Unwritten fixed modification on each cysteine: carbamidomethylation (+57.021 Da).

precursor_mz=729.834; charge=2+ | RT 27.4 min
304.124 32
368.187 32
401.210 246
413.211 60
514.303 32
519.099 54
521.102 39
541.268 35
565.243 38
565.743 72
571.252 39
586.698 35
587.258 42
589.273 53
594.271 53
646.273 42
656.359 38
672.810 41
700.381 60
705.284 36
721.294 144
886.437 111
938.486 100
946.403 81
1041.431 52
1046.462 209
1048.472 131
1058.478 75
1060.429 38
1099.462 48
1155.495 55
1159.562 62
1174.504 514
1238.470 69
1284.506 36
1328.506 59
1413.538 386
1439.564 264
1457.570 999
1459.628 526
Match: GGNAICGEWIPER
Conf.: 99%
Modified residues: only the fixed ones
Chemical formula: C62H95N19O20S
Cleavages seen: 7 of 12
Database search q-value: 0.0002
From protein: Cytochrome P450 (PDIGIT_LOCUS12464, A0A9W4UNP6)
Protein positions: 389-401
Protein's organism: Periconia digitata
Stretches of unproven order: N3-A4, G7-E8, P11-R13
Annotated peaks: 401.210 = y3, 413.211 = b5, 514.303 = y4, 672.810 = y11++, 700.381 = y5, 886.437 = y7, 1041.431 = b10-NH3, 1046.462 = y8, 1058.478 = b10, 1159.562 = y9

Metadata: Source organism: Periconia digitata. Mycelium ground in liquid nitrogen, sequential Tris/NaCl/urea/guanidine extraction, reduction, alkylation, trypsin digestion, C18 cleanup; nanoUHPLC timsTOF Pro PASEF DDA, Aurora C18 column, 57 min gradient. Recorded for this sample: strain: Y3 (CNCM I-4278); material: mycelium. Proteolysis: trypsin. These spectra were measured on timsTOF Pro.